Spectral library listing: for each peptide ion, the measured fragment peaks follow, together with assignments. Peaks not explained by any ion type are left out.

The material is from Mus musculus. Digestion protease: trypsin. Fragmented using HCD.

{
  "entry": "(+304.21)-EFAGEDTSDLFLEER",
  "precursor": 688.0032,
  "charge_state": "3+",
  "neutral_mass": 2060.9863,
  "ions": [[120.081, 38.2, "immonium F"], [158.093, 8.2, "y1-NH3"], [159.077, 12.6, "int. GE-CO"], [171.077, 17.5, "int. TS-H2O"], [175.120, 39.6, "y1"], [187.072, 36.1, "int. GE"], [189.088, 14.7, "int. TS"], [199.072, 9.6, "int. DT-H2O"], [217.083, 18.8, "int. DT"], [227.067, 8.4, "int. ED-H2O"], [233.166, 9.7, "int. LF-CO"], [245.078, 6.9, "int. ED"], [258.109, 6.4, "int. AGE"], [261.161, 6.1, "int. LF"], [284.089, 7.4, "int. GED-H2O"], [286.105, 10.6, "int. DTS-H2O"], [287.136, 5.6, "y2-NH3"], [302.100, 19.7, "int. GED"], [304.115, 7.0, "int. DTS"], [304.163, 48.4, "y2"], [373.137, 5.7, "int. AGED"], [406.264, 5.0, "a1"], [415.195, 4.1, "y3-H2O"], [419.143, 5.1, "int. DTSD"], [433.206, 36.5, "y3"], [434.259, 51.4, "b1"], [504.754, 4.2, "y8(2+)"], [546.290, 59.4, "y4"], [553.333, 9.4, "a2"], [581.327, 74.7, "b2"], [624.370, 9.5, "a3"], [652.364, 100.0, "b3"], [676.329, 4.8, "y5-NH3"], [693.358, 99.9, "y5"], [709.385, 73.0, "b4"], [806.443, 53.4, "y6"], [810.435, 8.0, "a5"], [838.429, 56.8, "b5"], [921.471, 47.1, "y7"], [953.457, 43.3, "b6"], [1008.503, 46.8, "y8"], [1054.506, 4.2, "b7"], [1109.552, 15.6, "y9"], [1206.568, 4.3, "y10-H2O"], [1224.580, 12.9, "y10"], [1256.567, 20.4, "b9"]]
}
How sure: secure

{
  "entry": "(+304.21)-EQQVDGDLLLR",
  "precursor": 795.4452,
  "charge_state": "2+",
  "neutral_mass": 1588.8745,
  "ions": [[158.092, 4.9, "y1-NH3"], [175.119, 31.5, "y1"], [199.180, 3.7, "int. LL-CO"], [227.175, 3.5, "int. LL"], [271.176, 7.0, "y2-NH3"], [288.203, 4.1, "y2"], [305.214, 4.8, "whole tag"], [384.259, 3.8, "y3-NH3"], [401.287, 3.0, "y3"], [406.262, 4.3, "a1"], [434.257, 23.2, "b1"], [514.371, 76.1, "y4"], [534.321, 2.1, "a2"], [562.315, 10.2, "b2"], [612.372, 2.2, "y5-NH3"], [662.379, 2.2, "a3"], [686.419, 100.0, "y6"], [690.373, 16.0, "b3"], [761.447, 1.9, "a4"], [784.419, 2.2, "y7-NH3"], [786.438, 9.6, "prec-H2O(2+)"], [786.930, 9.8, "prec-NH3(2+)"], [789.442, 9.7, "b4"], [801.445, 8.3, "y7"], [900.512, 7.8, "y8"], [904.468, 43.7, "b5"], [1011.547, 2.2, "y9-NH3"], [1028.571, 8.5, "y9"], [1076.516, 53.3, "b7"], [1138.616, 2.7, "y10-H2O"], [1139.603, 5.6, "y10-NH3"], [1156.630, 22.1, "y10"], [1189.601, 16.1, "b8"], [1302.687, 13.1, "b9"], [1415.767, 9.0, "b10"]]
}
How sure: secure

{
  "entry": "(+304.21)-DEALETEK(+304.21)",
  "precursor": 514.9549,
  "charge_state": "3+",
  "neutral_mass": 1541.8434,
  "ions": [[203.102, 9.5, "int. ET-CO"], [213.087, 7.5, "int. ET-H2O"], [215.139, 1.5, "int. LE-CO"], [226.163, 1.4, "y1(2+)"], [231.097, 7.4, "int. ET"], [243.134, 5.2, "int. LE"], [281.680, 8.7, "y2-H2O(2+)"], [305.214, 4.4, "whole tag"], [332.204, 1.6, "y3-H2O(2+)"], [341.209, 3.6, "y3(2+)"], [420.241, 5.9, "b1"], [451.320, 62.9, "y1"], [453.267, 1.5, "y5-H2O(2+)"], [508.951, 3.8, "prec-H2O(3+)"], [521.289, 2.1, "a2"], [549.284, 22.4, "b2"], [562.352, 8.2, "y2-H2O"], [580.362, 30.9, "y2"], [592.326, 6.6, "a3"], [602.310, 1.8, "b3-H2O"], [620.320, 100.0, "b3"], [663.399, 2.2, "y3-H2O"], [681.410, 36.6, "y3"], [705.410, 6.9, "a4"], [733.405, 60.9, "b4"], [792.442, 12.7, "y4-H2O"], [810.448, 11.5, "y4"], [834.453, 2.3, "a5"], [862.448, 26.5, "b5"], [945.485, 4.7, "b6-H2O"], [963.495, 1.8, "b6"]]
}
How sure: secure

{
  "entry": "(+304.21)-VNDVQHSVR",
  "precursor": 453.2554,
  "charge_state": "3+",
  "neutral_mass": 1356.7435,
  "ions": [[175.119, 26.0, "y1"], [249.643, 11.3, "y4(2+)"], [274.187, 6.5, "y2"], [304.667, 8.6, "y5-H2O(2+)"], [305.158, 11.2, "y5-NH3(2+)"], [305.214, 12.0, "whole tag"], [361.219, 24.8, "y3"], [363.207, 6.1, "y6(2+)"], [376.288, 6.8, "a1"], [404.283, 32.2, "b1"], [498.278, 58.0, "y4"], [518.327, 20.4, "b2"], [608.326, 5.5, "y5-H2O"], [609.310, 18.1, "y5-NH3"], [626.337, 36.9, "y5"], [633.353, 100.0, "b3"], [725.402, 5.2, "y6"], [732.422, 22.3, "b4"], [840.429, 3.8, "y7"], [860.479, 11.0, "b5"], [954.474, 12.0, "y8"]]
}
How sure: secure

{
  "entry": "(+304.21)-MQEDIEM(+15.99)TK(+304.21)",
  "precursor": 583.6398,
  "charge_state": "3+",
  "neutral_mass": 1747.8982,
  "ions": [[227.066, 3.2, "int. ED-H2O"], [243.134, 2.3, "int. IE"], [245.077, 4.2, "int. ED"], [258.109, 3.1, "int. QE"], [259.075, 6.7, "int. EM(+15.99)-H2O"], [267.682, 5.0, "y2-H2O(2+)"], [277.085, 4.2, "int. EM(+15.99)"], [305.214, 3.6, "whole tag"], [341.200, 7.2, "y3-H2O(2+)"], [350.206, 2.2, "y3(2+)"], [373.135, 1.6, "int. QED"], [436.255, 17.6, "b1"], [451.320, 28.4, "y1"], [534.358, 5.1, "y2-H2O"], [552.368, 33.1, "y2"], [564.314, 17.9, "b2"], [635.405, 10.2, "y3-CH4SO"], [676.330, 1.6, "b3-NH3"], [681.393, 5.2, "y3-H2O"], [693.357, 11.2, "b3"], [699.404, 14.9, "y3"], [764.448, 6.3, "y4-CH4SO"], [790.373, 3.1, "b4-H2O"], [791.358, 1.7, "b4-NH3"], [808.382, 100.0, "b4"], [810.436, 7.4, "y4-H2O"], [828.446, 8.2, "y4"], [893.473, 3.9, "a5"], [921.468, 23.5, "b5"], [1032.499, 1.6, "b6-H2O"], [1050.510, 15.5, "b6"]]
}
How sure: secure